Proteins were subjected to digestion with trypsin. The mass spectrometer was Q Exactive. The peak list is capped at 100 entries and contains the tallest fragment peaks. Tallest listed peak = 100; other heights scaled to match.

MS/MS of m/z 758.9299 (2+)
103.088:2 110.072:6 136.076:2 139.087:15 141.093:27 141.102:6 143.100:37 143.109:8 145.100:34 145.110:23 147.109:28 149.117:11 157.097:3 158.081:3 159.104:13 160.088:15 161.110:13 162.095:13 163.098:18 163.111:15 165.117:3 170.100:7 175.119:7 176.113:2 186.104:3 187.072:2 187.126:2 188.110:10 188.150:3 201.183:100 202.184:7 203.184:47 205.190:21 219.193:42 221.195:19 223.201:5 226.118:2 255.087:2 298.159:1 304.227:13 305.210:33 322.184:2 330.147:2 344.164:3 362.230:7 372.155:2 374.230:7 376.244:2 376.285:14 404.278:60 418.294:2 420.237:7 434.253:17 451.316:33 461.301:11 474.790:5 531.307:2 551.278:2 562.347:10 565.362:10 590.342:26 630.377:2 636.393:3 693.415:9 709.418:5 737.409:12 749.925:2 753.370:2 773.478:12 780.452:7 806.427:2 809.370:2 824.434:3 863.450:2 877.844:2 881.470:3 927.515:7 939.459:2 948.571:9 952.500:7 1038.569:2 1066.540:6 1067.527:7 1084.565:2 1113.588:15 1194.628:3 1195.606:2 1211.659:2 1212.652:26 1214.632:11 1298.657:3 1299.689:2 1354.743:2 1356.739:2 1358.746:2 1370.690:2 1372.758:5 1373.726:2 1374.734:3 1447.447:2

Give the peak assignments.
305.210 is whole tag, 376.285 is a1, 404.278 is b1, 451.316 is y1, 461.301 is b2, 562.347 is a3, 565.362 is y2, 590.342 is b3, 636.393 is y3, 693.415 is y4, 709.418 is a4, 737.409 is b4, 749.925 is precursor-H2O^2+, 780.452 is y5, 806.427 is b5-H2O, 824.434 is b5, 863.450 is b6-H2O, 881.470 is b6, 927.515 is y6, 952.500 is b7, 1066.540 is b8, 1113.588 is y8

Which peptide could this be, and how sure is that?
(itraq8)-VGEFSGANK(itraq8)
Confidence: secure